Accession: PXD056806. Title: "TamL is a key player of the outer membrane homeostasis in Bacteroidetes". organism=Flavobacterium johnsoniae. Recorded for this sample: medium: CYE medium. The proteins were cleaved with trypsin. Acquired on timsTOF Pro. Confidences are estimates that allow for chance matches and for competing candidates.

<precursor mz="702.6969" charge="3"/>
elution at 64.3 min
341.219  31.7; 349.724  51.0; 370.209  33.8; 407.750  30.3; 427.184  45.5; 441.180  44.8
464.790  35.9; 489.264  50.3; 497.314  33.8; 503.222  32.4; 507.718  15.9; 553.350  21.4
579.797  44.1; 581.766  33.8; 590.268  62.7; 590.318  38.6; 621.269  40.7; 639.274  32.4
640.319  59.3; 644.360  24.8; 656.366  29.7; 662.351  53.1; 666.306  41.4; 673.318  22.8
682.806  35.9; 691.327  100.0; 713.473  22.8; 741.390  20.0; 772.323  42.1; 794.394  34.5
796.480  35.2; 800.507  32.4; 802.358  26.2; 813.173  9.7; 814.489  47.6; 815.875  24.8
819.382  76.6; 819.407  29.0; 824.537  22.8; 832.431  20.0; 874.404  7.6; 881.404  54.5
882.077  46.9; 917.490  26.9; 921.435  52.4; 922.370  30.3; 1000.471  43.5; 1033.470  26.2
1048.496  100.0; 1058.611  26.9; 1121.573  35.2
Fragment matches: 489.26 is y4, 691.33 is y6, 819.38 is y7, 1048.50 is y9, 590.27 is y10^2, 814.49 is b8, 407.75 is b8^2, 1058.61 is b10, 644.36 is b12^2, 673.32 is y6-18, 802.36 is y7-17, 581.77 is y10-17^2, 796.48 is b8-18
Possible peptides: {"VAFKPVATIMQTQDSLDNK": "probable, 90%"}
PTMs: none
Formula: C92H152N24O30S
Calculated mass: 2105.0827 Da
Precursor mass error: -6.6 ppm
Share of listed intensity explained: 33%
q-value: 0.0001
Protein's organism: Flavobacterium johnsoniae